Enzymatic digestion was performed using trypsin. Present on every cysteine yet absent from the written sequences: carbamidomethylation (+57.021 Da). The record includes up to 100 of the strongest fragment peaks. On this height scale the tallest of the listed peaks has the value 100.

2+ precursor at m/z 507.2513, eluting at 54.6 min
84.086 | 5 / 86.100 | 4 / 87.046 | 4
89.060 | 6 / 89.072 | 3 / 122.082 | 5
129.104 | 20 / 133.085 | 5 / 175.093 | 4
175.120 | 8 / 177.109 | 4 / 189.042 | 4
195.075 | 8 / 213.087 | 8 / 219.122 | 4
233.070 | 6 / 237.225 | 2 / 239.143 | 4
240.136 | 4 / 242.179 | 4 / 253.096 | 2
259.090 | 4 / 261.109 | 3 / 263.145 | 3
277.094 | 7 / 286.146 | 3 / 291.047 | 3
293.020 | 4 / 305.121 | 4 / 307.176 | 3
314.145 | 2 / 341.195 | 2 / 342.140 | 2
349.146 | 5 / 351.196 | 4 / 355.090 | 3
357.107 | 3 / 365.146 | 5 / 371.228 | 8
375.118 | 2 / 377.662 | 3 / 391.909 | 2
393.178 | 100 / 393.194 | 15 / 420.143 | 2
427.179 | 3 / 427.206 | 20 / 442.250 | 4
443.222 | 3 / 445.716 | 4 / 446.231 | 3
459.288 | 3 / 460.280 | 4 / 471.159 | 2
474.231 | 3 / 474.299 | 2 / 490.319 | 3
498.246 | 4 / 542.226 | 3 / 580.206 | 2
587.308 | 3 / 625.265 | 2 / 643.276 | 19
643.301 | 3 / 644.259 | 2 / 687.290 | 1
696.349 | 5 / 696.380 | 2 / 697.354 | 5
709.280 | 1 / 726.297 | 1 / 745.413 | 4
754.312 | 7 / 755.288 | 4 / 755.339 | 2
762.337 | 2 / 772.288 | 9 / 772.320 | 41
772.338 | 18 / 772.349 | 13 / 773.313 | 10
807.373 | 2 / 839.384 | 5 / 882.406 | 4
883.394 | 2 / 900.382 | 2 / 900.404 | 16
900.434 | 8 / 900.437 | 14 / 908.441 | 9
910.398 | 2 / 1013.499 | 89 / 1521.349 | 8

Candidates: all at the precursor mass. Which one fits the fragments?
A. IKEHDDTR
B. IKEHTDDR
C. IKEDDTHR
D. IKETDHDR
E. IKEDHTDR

D
Series b and y, matched ions: 6 for A, 6 for B, 6 for C, 9 for D and 6 for E.

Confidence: high
Assignments: 175.120 y1, 371.228 b3, 377.662 y6-H2O^2+, 427.206 y3, 498.246 p-H2O^2+, 542.226 y4, 587.308 b5, 625.265 y5-H2O, 643.276 y5, 754.312 y6-H2O, 755.288 y6-NH3, 772.320 y6, 839.384 b7, 882.406 y7-H2O, 883.394 y7-NH3, 900.404 y7, 1013.499 p